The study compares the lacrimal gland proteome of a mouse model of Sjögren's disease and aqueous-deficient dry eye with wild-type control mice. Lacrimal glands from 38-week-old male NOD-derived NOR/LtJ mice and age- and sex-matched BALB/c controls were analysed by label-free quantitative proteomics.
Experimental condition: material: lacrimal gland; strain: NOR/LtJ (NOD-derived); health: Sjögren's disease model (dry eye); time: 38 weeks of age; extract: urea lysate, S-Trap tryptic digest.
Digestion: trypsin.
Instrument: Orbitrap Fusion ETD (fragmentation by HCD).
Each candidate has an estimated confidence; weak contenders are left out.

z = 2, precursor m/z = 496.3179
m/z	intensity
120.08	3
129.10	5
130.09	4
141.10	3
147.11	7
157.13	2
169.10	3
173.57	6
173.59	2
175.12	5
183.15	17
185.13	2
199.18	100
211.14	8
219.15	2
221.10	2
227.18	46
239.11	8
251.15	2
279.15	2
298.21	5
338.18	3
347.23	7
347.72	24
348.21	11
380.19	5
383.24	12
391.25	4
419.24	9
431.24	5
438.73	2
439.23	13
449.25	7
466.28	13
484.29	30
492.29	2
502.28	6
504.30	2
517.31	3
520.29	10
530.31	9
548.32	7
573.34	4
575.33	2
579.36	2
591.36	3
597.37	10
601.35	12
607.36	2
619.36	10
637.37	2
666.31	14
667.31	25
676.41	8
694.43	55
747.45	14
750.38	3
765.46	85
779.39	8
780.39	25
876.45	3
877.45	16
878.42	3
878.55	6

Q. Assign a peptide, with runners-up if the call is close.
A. LIAPIHTVK [secure]

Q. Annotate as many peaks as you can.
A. a2 = 199.18, y7 = 765.46, y6 = 694.43, b2 = 227.18, y4 = 484.29, y6++ = 347.72, internal-PI-CO = 183.15, y7-H2O = 747.45, y4-H2O = 466.28, y7++ = 383.24, y5 = 597.37, internal-APIH = 419.24, y6-H2O = 676.41, internal-HT = 239.11, internal-PI = 211.14, y1 = 147.11, internal-PIHT = 449.25, internal-PIHTV = 548.32, y3 = 347.23, y8 = 878.55, b3 = 298.21, y1-H2O = 129.10, y1-NH3 = 130.09, internal-AP-CO = 141.10, internal-HTV = 338.18, internal-AP = 169.10, internal-IA-CO = 157.13, internal-IA = 185.13, internal-HT-H2O = 221.10, y5-H2O = 579.36, internal-IH = 251.15

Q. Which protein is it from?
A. Lipase (Lipo1, F6WYC8), residues 195 to 203.

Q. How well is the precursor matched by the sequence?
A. The computed m/z is 496.3186; the error is therefore -1.4 ppm.

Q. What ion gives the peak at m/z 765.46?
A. The peak at m/z 765.46 is assigned to y7, which represents the last 7 residues (APIHTVK), charge 1+.